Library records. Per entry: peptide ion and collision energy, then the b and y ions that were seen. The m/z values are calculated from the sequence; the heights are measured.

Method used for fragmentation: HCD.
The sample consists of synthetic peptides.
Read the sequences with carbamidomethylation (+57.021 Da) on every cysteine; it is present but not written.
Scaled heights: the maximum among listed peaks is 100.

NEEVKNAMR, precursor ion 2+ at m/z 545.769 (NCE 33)
[175.119, 56] y1, [244.093, 95] b2, [310.171, 11] y5²⁺, [359.705, 13] y6²⁺, [373.135, 62] b3,
[377.197, 21] y3, [424.226, 17] y7²⁺, [472.204, 9] b4, [488.748, 42] y8²⁺, [491.239, 86] y4,
[619.334, 95] y5, [718.403, 89] y6, [847.445, 100] y7

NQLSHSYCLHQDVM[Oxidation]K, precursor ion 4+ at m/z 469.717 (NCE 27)
[147.113, 11] y1, [243.109, 7] b2, [294.148, 8] y2, [387.184, 12] y6²⁺, [443.726, 11] y7²⁺,
[478.548, 18] y11³⁺, [507.559, 100] y12³⁺, [523.742, 18] y8²⁺, [545.254, 36] y13³⁺, [636.302, 7] y5,
[648.789, 29] y10²⁺, [717.319, 10] y11²⁺, [760.835, 5] y12²⁺

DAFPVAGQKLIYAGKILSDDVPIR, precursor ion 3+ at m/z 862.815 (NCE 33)
[175.119, 16] y1, [187.071, 38] b2, [288.203, 2] y2, [334.140, 28] b3, [385.256, 30] y3,
[431.193, 17] b4, [484.324, 100] y4, [514.282, 3] b10²⁺, [514.293, 3] y9²⁺, [530.261, 6] b5,
[578.340, 5] y10²⁺, [599.351, 31] y5, [601.298, 5] b6, [606.851, 7] y11²⁺, [642.370, 5] y12²⁺,
[714.378, 15] y6, [723.901, 4] y13²⁺, [780.433, 4] b15²⁺, [780.443, 4] y14²⁺, [786.378, 2] b8,
[801.410, 75] y7, [836.975, 13] b16²⁺, [836.985, 13] y15²⁺, [893.517, 3] b17²⁺, [901.033, 7] y16²⁺,
[914.494, 91] y8, [965.062, 4] y17²⁺, [993.573, 22] y18²⁺, [1027.557, 58] b10, [1027.578, 58] y9,
[1029.091, 34] y19²⁺, [1052.060, 2] b20²⁺, [1078.625, 15] y20²⁺, [1127.152, 69] y21²⁺, [1140.641, 6] b11,
[1155.673, 7] y10, [1200.686, 2] y22²⁺, [1212.695, 23] y11, [1283.732, 15] y12, [1446.795, 12] y13,
[1559.858, 3] b15, [1559.879, 3] y14

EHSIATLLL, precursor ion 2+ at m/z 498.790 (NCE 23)
[132.102, 35] y1, [245.186, 32] y2, [267.109, 1] b2, [320.158, 1] b6²⁺, [354.141, 1] b3,
[358.270, 2] y3, [376.701, 16] b7²⁺, [433.243, 12] b8²⁺, [467.225, 2] b4, [538.262, 4] b5,
[639.310, 19] b6, [752.394, 100] b7, [865.478, 43] b8

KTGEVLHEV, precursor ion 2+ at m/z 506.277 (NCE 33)
[118.086, 6] y1, [230.150, 11] b2, [247.129, 7] y2, [258.145, 1] b5²⁺, [287.171, 1] b3,
[383.216, 60] b7²⁺, [384.188, 100] y3, [416.214, 5] b4, [447.738, 44] b8²⁺, [497.272, 44] y4,
[515.282, 11] b5, [596.340, 13] y5, [628.366, 67] b6, [725.383, 4] y6, [765.425, 38] b7,
[782.404, 51] y7, [883.452, 65] y8, [894.468, 5] b8